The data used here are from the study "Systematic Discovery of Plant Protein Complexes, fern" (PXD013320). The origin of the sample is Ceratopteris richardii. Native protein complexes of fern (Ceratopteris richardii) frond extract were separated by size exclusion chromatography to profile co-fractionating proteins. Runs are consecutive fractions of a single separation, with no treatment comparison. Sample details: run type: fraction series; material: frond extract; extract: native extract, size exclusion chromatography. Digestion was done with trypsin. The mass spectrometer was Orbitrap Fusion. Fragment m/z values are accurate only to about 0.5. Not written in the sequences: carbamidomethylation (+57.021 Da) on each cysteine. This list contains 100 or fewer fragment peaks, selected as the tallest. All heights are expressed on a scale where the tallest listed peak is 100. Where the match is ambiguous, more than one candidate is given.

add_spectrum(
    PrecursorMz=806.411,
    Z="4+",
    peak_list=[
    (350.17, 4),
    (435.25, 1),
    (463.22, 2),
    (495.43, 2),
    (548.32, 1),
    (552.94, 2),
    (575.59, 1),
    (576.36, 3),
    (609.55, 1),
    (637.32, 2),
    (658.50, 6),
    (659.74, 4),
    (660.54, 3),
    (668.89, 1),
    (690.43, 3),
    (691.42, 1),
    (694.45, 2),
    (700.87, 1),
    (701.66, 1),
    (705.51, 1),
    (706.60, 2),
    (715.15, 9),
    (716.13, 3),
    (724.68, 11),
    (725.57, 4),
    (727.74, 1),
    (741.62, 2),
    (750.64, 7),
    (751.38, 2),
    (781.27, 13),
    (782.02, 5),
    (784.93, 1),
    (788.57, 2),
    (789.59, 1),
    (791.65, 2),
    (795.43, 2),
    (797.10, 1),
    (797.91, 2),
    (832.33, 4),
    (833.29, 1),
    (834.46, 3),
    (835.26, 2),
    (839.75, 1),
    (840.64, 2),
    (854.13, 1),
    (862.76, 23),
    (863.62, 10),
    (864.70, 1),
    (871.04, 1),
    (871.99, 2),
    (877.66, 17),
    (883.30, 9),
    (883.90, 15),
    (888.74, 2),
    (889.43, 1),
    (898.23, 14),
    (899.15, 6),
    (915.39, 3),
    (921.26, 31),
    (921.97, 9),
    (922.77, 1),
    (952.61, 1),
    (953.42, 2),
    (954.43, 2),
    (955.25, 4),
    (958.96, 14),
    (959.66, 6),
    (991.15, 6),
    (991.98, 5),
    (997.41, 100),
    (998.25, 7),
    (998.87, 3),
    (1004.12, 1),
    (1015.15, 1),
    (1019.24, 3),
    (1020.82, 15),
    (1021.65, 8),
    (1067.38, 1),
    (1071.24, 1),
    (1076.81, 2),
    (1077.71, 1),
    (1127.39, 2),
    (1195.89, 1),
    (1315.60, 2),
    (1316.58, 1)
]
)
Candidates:
1. YADLIEQHTDELAYLETLDNGKPFVLSK (0.99)
Elemental formula: C146H224N34O48
Monoisotopic mass: 3221.6132 Da
Bond coverage: 12 of 27
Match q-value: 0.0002
Source protein: Aldehyde dehydrogenase domain-containing protein (KP509_24G037400, A0A8T2RTV5)
Protein's organism: Ceratopteris richardii
Order not fixed by the main ion series: A2-D3, E6-D10, E16-K22, P23-L26, S27-K28
Fragment annotation: 997.41 -> b26³⁺ | 921.26 -> y24³⁺ | 862.76 -> y15²⁺ | 1020.82 -> y27³⁺ | 958.96 -> y25³⁺ | 898.23 -> y16²⁺ | 781.27 -> y14²⁺ | 724.68 -> y13²⁺ | 883.30 -> y23³⁺ | 715.15 -> b12²⁺ | 658.50 -> b11²⁺ | 350.17 -> b3 | 1019.24 -> y18²⁺ | 690.43 -> y6 | 463.22 -> b4 | 691.42 -> y6 M+1